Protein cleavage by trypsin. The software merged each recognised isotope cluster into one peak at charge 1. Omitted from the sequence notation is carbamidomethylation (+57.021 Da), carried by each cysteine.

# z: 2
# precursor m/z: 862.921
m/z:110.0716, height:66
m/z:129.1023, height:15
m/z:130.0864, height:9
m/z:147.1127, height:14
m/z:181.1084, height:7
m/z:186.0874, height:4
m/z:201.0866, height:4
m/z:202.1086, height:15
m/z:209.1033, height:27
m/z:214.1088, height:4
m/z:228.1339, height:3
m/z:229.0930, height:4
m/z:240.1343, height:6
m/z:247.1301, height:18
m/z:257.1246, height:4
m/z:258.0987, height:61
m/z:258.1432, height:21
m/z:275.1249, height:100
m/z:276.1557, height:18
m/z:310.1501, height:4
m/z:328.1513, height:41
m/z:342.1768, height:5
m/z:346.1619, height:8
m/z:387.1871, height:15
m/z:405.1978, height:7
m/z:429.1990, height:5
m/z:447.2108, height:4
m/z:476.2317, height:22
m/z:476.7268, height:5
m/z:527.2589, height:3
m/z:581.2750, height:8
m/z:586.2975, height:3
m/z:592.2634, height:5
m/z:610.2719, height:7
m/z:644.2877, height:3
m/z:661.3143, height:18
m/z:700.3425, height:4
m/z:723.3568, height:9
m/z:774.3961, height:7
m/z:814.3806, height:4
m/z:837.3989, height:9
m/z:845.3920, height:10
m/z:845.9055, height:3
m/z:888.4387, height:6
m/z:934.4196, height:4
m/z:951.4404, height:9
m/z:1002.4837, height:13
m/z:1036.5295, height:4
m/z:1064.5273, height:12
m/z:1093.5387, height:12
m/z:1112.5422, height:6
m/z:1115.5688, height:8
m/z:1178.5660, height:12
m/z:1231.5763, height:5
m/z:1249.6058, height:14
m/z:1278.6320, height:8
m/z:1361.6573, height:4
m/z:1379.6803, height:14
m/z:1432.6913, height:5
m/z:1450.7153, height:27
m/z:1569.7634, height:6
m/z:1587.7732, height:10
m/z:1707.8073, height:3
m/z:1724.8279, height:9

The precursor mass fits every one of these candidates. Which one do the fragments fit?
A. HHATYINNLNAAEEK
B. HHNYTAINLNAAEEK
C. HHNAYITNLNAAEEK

The answer is A. How many b and y ions does each candidate match? 23 for A, 15 for B and 15 for C.

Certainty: very strong, 99%
Peak identities:
147.1127  y1+
276.1557  y2+
405.1978  y3+
476.2317  y4+
661.3143  y6+
774.3961  y7+
888.4387  y8+
1002.4837  y9+
1115.5688  y10+
1278.6320  y11+
1379.6803  y12+
1450.7153  y13+
1587.7732  y14+
275.1249  b2+
346.1619  b3+
447.2108  b4+
610.2719  b5+
723.3568  b6+
837.3989  b7+
951.4404  b8+
1064.5273  b9+
1178.5660  b10+
1249.6058  b11+
129.1023  y1-H2O+
130.0864  y1-NH3+
258.1432  y2-H2O+
387.1871  y3-H2O+
644.2877  y6-NH3+
1361.6573  y12-H2O+
1569.7634  y14-H2O+
328.1513  b3-H2O+
429.1990  b4-H2O+
592.2634  b5-H2O+
934.4196  b8-NH3+
581.2750  b10-NH3++
247.1301  a2+
1036.5295  a9+
1724.8279  prec+
181.1084  HA-CO internal
186.0874  NA internal
201.0866  AE internal
209.1033  HA internal
228.1339  IN internal
229.0930  NN internal
257.1246  NAA internal
310.1501  HAT internal
342.1768  INN internal
110.0716  H immonium